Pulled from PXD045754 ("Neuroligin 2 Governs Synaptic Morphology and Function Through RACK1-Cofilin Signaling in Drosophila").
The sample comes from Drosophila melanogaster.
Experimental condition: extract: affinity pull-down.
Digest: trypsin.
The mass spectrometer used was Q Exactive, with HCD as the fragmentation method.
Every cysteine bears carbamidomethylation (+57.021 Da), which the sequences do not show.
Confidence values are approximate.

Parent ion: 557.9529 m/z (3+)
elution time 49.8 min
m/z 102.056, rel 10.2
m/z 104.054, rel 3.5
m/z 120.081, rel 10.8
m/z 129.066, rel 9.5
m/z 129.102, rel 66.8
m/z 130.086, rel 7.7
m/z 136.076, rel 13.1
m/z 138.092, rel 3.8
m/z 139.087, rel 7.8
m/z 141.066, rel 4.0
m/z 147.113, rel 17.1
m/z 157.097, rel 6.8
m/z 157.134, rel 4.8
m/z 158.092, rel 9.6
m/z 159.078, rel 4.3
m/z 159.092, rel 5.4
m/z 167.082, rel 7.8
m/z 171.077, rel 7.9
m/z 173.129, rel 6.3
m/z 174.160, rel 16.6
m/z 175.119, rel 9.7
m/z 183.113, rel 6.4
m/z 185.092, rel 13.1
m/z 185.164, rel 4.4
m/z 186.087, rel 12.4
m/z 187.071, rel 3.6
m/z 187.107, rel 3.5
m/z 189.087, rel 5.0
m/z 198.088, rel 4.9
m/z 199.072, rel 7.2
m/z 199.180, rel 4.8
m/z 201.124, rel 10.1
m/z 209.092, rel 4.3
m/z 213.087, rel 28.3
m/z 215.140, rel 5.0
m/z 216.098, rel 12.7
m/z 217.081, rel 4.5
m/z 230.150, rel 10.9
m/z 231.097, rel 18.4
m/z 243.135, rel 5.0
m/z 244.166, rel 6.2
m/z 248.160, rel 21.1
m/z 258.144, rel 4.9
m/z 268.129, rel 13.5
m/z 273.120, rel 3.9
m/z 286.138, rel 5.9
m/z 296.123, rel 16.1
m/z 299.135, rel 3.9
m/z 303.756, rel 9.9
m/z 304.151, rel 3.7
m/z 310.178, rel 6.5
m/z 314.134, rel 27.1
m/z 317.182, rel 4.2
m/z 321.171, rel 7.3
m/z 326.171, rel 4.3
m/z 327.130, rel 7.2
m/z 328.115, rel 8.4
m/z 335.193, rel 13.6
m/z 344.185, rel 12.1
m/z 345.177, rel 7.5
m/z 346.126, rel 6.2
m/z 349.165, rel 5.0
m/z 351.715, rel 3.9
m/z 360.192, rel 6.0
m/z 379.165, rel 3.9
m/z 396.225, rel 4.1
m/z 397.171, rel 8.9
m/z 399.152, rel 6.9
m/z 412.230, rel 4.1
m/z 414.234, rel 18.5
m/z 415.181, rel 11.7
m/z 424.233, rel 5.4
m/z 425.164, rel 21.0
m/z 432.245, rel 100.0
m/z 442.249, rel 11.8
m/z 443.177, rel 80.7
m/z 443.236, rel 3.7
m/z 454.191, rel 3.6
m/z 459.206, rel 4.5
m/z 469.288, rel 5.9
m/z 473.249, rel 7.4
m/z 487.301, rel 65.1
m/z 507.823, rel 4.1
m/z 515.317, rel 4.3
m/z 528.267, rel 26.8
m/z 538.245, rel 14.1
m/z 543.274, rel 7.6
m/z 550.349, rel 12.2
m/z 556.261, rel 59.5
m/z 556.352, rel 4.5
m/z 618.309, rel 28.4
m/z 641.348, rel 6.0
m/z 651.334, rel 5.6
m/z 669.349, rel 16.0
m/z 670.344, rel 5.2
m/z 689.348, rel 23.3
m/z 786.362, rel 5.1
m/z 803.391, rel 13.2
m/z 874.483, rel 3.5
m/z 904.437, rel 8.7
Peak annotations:
  147.113 y1 +K
  248.160 y2 +T
  335.193 y3 +S
  432.245 y4 +P
  618.309 y6 +GE
  689.348 y7 +A
  345.177 y7^2+
  803.391 y8 +N
  904.437 y9 +T
  213.087 b2 +PD
  314.134 b3 +T
  443.177 b4 +E
  556.261 b5 +I
  669.349 b6 +I
  129.102 y1-H2O
  130.086 y1-NH3
  230.150 y2-H2O
  317.182 y3-H2O
  414.234 y4-H2O
  543.274 y5-H2O
  786.362 y8-NH3
  296.123 b3-H2O
  425.164 b4-H2O
  651.334 b6-H2O
  185.092 a2
  286.138 a3
  415.181 a4
  528.267 a5
  641.348 a6
  129.066 int. AG
  158.092 int. NA-CO
  159.078 int. GE-CO
  171.077 int. ST-H2O
  173.129 int. VT-CO
  183.113 int. VT-H2O
  186.087 int. NA
  187.071 int. GE
  189.087 int. ST
  198.088 int. TN-H2O
  199.072 int. DT-H2O
  201.124 int. VT
  215.140 int. EI-CO
  216.098 int. TN
  217.081 int. DT
  231.097 int. TE
  243.135 int. EI
  328.115 int. DTE-H2O
  346.126 int. DTE
  459.206 int. DTEI
  102.056 imm(E)
Call: PDTEIIVTNAGEPSTK
Confidence in the match: 99%
Other possibilities: nothing close
Chemical formula: C71H118N18O28
Calculated monoisotopic mass: 1670.8363 Da
Mass error: +0.3 ppm
Matched intensity: 68%
Cleavages seen: 13 of 15
Protein match: BcDNA.GH08860 (Tps1, Q9Y119)
Location: 2-17
Observed mass: 1670.837 Da
Stretches of unproven order: P1-D2, G11-E12